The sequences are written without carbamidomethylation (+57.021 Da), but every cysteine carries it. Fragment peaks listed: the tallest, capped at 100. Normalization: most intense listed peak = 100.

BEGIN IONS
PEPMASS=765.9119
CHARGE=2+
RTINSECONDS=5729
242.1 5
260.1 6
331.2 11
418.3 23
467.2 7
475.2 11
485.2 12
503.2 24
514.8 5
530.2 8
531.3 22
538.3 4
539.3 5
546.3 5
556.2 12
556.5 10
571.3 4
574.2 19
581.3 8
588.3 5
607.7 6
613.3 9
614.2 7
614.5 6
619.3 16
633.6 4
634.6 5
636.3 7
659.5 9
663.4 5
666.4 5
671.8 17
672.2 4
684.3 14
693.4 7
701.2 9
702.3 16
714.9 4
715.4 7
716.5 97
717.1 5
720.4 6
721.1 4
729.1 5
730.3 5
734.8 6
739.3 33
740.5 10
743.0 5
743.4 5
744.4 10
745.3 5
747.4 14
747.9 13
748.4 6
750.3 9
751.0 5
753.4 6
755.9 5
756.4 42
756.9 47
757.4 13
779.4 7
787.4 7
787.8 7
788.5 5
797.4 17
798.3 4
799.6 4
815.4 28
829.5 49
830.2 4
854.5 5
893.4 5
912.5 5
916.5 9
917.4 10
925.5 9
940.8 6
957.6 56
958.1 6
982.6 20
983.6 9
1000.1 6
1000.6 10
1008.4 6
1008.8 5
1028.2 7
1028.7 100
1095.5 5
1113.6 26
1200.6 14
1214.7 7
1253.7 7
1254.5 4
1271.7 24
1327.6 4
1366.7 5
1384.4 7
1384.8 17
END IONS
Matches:
1. TSAGWAQLGQLSAIK [99%]
Mods: none
Elemental formula: C68H111N19O21
Monoisotopic mass: 1529.8202 Da
Intensity explained: 60%
Cleavages seen: 12 of 14
Order not fixed by the main ion series: A3-G4, A13-I14
Marked peaks:
331.2: y3
418.3: y4
531.3: y5
659.5: y6
716.5: y7
829.5: y8
957.6: y9
1028.7: y10
514.8: y10++
1214.7: y11
671.8: y13++
715.4: y14++
503.2: b5
574.2: b6
702.3: b7
815.4: b8
1000.6: b10
1113.6: b11
1200.6: b12
1384.8: b14
485.2: b5-H2O
556.2: b6-H2O
684.3: b7-H2O
797.4: b8-H2O
854.5: b9-H2O
982.6: b10-H2O
1095.5: b11-H2O
1366.7: b14-H2O
475.2: a5
546.3: a6
1271.7: y12 or b13
756.9: p-H2O++
798.3: b8-H2O isotope
983.6: b10-H2O isotope

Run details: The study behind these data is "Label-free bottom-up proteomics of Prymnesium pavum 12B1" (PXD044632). Organism of origin: Prymnesium parvum. Conditions of this sample: strain: 12B1; material: lyophilized cell pellet; extract: tryptic peptides (urea/SDS lysate). Cleaved with trypsin. Run on Orbitrap Fusion, fragmented with CID. The fragment scans are low resolution (about ±0.5 m/z).